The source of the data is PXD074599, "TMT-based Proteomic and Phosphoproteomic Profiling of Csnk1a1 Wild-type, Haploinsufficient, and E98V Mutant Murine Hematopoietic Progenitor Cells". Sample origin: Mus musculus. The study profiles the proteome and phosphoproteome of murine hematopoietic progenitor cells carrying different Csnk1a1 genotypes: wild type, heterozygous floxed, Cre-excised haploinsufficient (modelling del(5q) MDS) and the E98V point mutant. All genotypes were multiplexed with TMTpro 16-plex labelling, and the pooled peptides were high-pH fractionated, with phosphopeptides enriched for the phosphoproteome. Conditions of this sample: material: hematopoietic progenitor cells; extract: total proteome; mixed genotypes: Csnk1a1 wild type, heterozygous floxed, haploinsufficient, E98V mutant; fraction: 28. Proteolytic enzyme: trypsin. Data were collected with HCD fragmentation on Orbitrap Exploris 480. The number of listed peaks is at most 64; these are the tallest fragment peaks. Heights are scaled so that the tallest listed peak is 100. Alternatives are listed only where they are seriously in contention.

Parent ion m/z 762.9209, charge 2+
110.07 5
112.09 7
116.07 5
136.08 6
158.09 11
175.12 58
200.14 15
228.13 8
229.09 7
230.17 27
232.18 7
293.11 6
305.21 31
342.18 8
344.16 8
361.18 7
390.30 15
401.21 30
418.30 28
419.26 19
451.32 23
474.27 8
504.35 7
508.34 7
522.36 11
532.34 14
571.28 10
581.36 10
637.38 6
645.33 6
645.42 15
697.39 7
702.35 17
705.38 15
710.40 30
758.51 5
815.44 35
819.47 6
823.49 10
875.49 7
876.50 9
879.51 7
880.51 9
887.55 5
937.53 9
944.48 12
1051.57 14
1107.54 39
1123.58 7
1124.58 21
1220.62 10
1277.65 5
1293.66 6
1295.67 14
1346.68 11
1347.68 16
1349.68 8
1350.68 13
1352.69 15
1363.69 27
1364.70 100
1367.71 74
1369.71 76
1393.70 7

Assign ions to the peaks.
y1+ +R (175.12), y3+ +GE (361.18), y4+ +I (474.27), y6+ +GN (645.33), y7+ +G (702.35), y8+ +I (815.44), y9+ +E (944.48), y10+ +Y (1107.54), b1+ +(tmtpro)-L (418.30), b2+ +Y (581.36), b3+ +E (710.40), b4+ +I (823.49), b5+ +G (880.51), b6+ +G (937.53), b7+ +N (1051.57), y1-NH3+ (158.09), y3-NH3+ (344.16), y5-NH3+ (571.28), a1+ (390.30), internal-IGG (228.13), internal-GGN (229.09), internal-IGGN (342.18), imm. R-NH3 (112.09), imm. Y (136.08), cleaved tag (305.21)

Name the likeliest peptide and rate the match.
1) (tmtpro)-LYEIGGNIGER, confident, 99%

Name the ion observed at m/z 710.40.
The peak at m/z 710.40 is assigned to b3+, which represents the first 3 residues (LYE), charge 1+.